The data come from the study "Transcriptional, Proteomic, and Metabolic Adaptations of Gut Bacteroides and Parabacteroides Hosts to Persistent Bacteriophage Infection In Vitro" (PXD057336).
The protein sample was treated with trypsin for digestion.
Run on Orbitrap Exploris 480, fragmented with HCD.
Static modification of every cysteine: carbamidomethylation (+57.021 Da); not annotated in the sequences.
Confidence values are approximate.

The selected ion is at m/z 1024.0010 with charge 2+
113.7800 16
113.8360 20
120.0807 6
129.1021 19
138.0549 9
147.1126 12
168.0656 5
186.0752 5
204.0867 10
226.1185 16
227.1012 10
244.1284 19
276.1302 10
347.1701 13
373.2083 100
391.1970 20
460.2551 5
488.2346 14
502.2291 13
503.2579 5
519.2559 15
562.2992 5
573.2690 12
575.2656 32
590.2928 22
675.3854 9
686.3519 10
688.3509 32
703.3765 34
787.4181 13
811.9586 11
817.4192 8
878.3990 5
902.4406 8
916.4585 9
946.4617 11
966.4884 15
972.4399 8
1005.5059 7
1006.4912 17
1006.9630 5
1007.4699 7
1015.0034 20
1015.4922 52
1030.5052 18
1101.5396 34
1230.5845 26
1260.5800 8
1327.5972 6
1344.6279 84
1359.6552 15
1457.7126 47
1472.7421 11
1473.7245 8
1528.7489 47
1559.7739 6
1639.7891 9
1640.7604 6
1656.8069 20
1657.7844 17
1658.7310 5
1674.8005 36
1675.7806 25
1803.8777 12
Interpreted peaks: y1 +K = 147.1126, y3 +PE = 373.2083, y4 +D = 488.2346, y5 +S = 575.2656, y6 +L = 688.3509, y7 +V = 787.4181, y8 +E = 916.4585, y9 +N = 1030.5052, y10 +A = 1101.5396, y11 +E = 1230.5845, y12 +N = 1344.6279, y13 +I = 1457.7126, y14 +A = 1528.7489, y15 +Q = 1656.8069, y16 +F = 1803.8777, y16²⁺ = 902.4406, y17²⁺ +K = 966.4884, b2 +DK = 244.1284, b3 +F = 391.1970, b4 +Q = 519.2559, b5 +A = 590.2928, b6 +I = 703.3765, b7 +N = 817.4192, b8 +E = 946.4617, b11 +ANE = 1260.5800, b12 +V = 1359.6552, b13 +L = 1472.7421, b14 +S = 1559.7739, b15 +D = 1674.8005, y1-H2O = 129.1021, y12-NH3 = 1327.5972, y15-NH3 = 1639.7891, b2-H2O = 226.1185, b2-NH3 = 227.1012, b4-NH3 = 502.2291, b5-NH3 = 573.2690, b6-NH3 = 686.3519, a5 = 562.2992, a6 = 675.3854, precursor-H2O²⁺ = 1015.0034, precursor-NH3²⁺ = 1015.4922, internal FQA = 347.1701, internal FQAI = 460.2551, immonium F = 120.0807
Candidate peptides: {"DKFQAINEANEVLSDPEK": 0.99}
Modified residues: none
Chemical formula: C88H139N23O33
Cleavages seen: 16 of 17
Residues the ladder does not order: P16-E17